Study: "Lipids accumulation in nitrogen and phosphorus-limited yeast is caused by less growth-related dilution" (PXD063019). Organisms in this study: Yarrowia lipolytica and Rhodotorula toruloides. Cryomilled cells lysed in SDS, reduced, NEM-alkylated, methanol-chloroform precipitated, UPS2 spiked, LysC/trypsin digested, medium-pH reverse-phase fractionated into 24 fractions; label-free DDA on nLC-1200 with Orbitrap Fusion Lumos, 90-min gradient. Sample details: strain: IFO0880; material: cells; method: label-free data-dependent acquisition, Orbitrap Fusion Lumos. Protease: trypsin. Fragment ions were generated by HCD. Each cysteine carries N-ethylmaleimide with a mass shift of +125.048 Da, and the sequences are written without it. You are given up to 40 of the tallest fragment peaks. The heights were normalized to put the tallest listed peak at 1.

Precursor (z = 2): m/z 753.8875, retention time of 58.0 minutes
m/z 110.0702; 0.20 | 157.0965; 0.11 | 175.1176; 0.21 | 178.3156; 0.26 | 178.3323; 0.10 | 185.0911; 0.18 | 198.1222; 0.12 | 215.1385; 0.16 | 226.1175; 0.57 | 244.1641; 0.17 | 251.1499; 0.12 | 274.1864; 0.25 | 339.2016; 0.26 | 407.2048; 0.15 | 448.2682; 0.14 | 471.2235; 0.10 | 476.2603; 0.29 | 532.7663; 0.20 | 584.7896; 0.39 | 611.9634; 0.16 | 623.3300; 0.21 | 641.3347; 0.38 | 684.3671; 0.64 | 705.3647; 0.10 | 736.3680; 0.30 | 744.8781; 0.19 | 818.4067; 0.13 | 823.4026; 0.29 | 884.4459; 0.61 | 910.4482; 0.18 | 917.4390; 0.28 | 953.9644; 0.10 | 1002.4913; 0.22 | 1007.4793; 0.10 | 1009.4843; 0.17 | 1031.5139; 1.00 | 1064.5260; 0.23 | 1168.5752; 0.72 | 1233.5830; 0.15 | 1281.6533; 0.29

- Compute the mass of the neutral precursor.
  M = (m/z − 1.00728) × 2 = 1505.760 Da.

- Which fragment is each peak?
  1031.5139 y9, 1168.5752 y10, 684.3671 y6, 884.4459 y8, 226.1175 b2, 584.7896 y10++, 641.3347 y11++, 476.2603 b4, 1281.6533 y11, 823.4026 b7, 339.2016 b3, 274.1864 y2, 623.3300 b5, 175.1176 y1, 110.0702 imm H, 744.8781 p-H2O++, 185.0911 int. PS, 1233.5830 b11, 448.2682 a4, 251.1499 int. LH, 198.1222 a2, 157.0965 int. PS-CO, 705.3647 y12++, 1007.4793 b9

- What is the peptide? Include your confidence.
  PQLHFEAPSPEVR
How sure: 99%
Next best: none

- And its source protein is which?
  Protein transport protein sec16 (RHTO0S_05e03576g, A0A061AS85, Rhodotorula toruloides), residues 1039 to 1051 (other genes whose proteins hold it: 2).

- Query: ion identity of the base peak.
  The signal at m/z 1031.5139 corresponds to y9, namely the last 9 residues (FEAPSPEVR), charge 1+.